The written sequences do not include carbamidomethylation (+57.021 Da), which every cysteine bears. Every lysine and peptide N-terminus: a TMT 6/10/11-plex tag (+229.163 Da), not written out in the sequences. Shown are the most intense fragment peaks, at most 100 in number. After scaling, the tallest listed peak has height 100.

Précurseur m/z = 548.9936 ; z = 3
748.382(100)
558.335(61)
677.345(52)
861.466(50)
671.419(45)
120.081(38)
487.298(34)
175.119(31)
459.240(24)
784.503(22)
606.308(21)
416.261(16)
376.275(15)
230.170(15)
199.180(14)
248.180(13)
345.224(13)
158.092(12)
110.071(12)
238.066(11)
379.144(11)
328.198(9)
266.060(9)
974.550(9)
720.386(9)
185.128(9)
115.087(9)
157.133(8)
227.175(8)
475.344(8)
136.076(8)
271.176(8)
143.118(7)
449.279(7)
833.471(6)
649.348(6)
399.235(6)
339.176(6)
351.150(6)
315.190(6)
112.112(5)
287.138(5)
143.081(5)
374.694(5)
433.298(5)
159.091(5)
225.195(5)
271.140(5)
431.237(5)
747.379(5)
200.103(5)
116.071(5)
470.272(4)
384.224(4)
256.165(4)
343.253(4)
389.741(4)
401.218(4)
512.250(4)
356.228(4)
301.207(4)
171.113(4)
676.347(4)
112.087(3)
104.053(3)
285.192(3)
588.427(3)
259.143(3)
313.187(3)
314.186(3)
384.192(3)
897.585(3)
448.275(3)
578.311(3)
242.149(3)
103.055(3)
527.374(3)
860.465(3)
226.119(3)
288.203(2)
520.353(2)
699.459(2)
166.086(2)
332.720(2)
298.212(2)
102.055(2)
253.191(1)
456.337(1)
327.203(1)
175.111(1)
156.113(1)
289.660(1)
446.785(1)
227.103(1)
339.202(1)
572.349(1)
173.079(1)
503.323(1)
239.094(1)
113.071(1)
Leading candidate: NDFAAIILAAAGLR
How sure: confident, 99%
Other contenders: n/a
Mods: only the fixed ones
Molecular formula: C72[13C]4H126N19[15N]O20
Theoretical neutral mass: 1643.9562 Da
Explained intensity: 74%
Source protein: Porphobilinogen deaminase (HMBS, A0A669F2Z4)
Residues: 180-193
Taxon: Oreochromis niloticus
Measured neutral mass: 1643.959 Da
Ion assignments: 112.087 (Imm-R-NH3), 115.087 (internal-AA-CO), 120.081 (Imm-F), 143.081 (internal-AA), 143.118 (internal-GL-CO), 157.133 (internal-AI-CO), 158.092 (y1-NH3), 171.113 (internal-GL), 175.119 (y1), 185.128 (internal-AI), 199.180 (internal-II-CO), 200.103 (internal-AAG), 227.175 (internal-II), 230.170 (intact tag), 242.149 (internal-AGL), 256.165 (internal-AAI), 271.140 (internal-AAAG), 271.176 (y2-NH3), 288.203 (y2), 298.212 (internal-AII), 313.187 (internal-AAGL), 327.203 (internal-LAAA), 328.198 (y3-NH3), 345.224 (y3), 399.235 (y4-NH3), 416.261 (y4), 459.240 (b2), 470.272 (y5-NH3), 487.298 (y5), 558.335 (y6), 578.311 (a3), 606.308 (b3), 649.348 (a4), 671.419 (y7), 677.345 (b4), 720.386 (a5), 748.382 (b5), 784.503 (y8), 833.471 (a6), 861.466 (b6), 897.585 (y9), 974.550 (b7)

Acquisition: The sample originates from Oreochromis niloticus niloticus. Conditions of this sample: fraction: 10. The digestion used trypsin. Instrument and fragmentation method: Q Exactive, HCD.